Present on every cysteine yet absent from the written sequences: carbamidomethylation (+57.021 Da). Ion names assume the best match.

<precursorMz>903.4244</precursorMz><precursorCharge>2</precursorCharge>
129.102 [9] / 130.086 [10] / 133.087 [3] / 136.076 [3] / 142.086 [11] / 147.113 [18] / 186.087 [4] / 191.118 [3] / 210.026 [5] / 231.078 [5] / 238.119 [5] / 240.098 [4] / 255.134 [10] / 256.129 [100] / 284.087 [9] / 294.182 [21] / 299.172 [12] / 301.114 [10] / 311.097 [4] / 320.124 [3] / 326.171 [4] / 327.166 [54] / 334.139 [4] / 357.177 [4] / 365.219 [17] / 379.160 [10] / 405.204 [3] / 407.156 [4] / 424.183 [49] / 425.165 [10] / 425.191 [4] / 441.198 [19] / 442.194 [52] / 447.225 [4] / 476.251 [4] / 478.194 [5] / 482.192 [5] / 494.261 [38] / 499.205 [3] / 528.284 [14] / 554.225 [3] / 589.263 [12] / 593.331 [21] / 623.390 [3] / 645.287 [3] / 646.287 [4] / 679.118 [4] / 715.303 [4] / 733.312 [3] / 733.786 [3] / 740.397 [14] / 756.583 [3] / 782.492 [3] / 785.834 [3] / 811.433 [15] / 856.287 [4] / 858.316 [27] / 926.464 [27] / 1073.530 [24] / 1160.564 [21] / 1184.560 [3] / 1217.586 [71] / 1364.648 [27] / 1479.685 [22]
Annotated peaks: {"y1+ +K": 147.113, "y2+ +F": 294.182, "y3+ +A": 365.219, "y4+ +E": 494.261, "y5+ +V": 593.331, "y6+ +F": 740.397, "y7+ +A": 811.433, "y8+ +D": 926.464, "y9+ +F": 1073.530, "y10+ +S": 1160.564, "y11+ +G": 1217.586, "y12+ +F": 1364.648, "y13+ +D": 1479.685, "b1+ +[+27.9949]-I": 142.086, "b2+ +N": 256.129, "b3+ +A": 327.166, "b4+ +D": 442.194, "b5+ +F": 589.263, "b6+ +G": 646.287, "b7+ +S": 733.312, "y1-H2O+": 129.102, "y1-NH3+": 130.086, "y4-H2O+": 476.251, "b2-H2O+": 238.119, "b4-H2O+": 424.183, "b4-NH3+": 425.165, "b7-H2O+": 715.303, "a3+": 299.172, "internal-NA": 186.087, "internal-NAD": 301.114, "internal-DFG": 320.124, "internal-ADF": 334.139, "internal-DFGS": 407.156, "internal-AFVE": 447.225}
Best match: [+27.9949]-INADFGSFDAFVEAFK [probable, 90%]
Modified residues: formylation on the N-terminus | Calculated monoisotopic mass: 1804.8308 Da | Backbone bonds with an ion: 15 of 15 | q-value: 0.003 | Protein match: Superoxide dismutase [Fe] (sodB, P77968) | Position in protein: 102-117 | Taxon: Synechocystis sp. | Residues whose order the peaks leave open: none

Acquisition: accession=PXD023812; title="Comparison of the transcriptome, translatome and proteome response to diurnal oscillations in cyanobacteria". Source organism: Synechocystis sp. PCC 6803 substr. GT-I. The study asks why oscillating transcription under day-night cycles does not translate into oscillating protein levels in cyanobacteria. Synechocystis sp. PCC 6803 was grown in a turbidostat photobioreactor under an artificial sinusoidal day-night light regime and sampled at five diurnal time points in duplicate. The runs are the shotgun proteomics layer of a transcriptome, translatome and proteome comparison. Sample conditions: strain: PCC 6803 substrain GT-I; material: cells; medium: BG-11; setting: turbidostat photobioreactor, artificial day-night light regime, 7% CO2. The protease here was trypsin. Instrument: Q Exactive HF, HCD.